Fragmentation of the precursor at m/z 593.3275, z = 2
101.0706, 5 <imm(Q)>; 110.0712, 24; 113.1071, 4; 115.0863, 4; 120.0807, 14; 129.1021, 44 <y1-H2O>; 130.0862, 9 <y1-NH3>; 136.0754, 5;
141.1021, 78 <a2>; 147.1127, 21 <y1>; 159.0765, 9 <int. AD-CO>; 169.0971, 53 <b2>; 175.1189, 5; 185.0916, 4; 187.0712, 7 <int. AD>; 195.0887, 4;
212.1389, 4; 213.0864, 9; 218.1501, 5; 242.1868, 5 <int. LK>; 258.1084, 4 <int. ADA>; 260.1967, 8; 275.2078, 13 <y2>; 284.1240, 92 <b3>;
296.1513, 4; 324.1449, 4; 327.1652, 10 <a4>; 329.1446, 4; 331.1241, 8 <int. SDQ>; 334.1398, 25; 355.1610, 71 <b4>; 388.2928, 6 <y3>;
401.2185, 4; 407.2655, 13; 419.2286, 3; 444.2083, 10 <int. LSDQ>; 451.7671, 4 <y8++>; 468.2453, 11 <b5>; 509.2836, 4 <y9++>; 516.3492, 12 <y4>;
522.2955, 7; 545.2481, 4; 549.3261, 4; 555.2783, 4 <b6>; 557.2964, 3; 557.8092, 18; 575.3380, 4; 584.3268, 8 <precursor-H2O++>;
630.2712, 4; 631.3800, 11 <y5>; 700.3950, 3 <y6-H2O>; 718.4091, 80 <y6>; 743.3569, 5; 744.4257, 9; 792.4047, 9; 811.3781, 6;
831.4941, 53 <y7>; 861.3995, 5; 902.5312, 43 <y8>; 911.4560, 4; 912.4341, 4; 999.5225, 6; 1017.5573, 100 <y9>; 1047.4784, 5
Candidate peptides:
1) (+26)-AADALSDQLKK 55%
Neutral mass: 1184.640 Da

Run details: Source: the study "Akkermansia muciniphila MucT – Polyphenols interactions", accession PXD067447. The biological source of the sample is Akkermansia muciniphila ATCC BAA-835. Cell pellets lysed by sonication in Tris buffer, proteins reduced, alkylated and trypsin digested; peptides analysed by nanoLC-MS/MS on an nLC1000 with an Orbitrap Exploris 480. Experimental condition: strain: MucT (ATCC BAA-835); material: cells; medium: basal medium; treatment: vehicle control; time: 21 h. The proteins had been digested by trypsin. MS2 spectra: HCD, acquired on Orbitrap Exploris 480.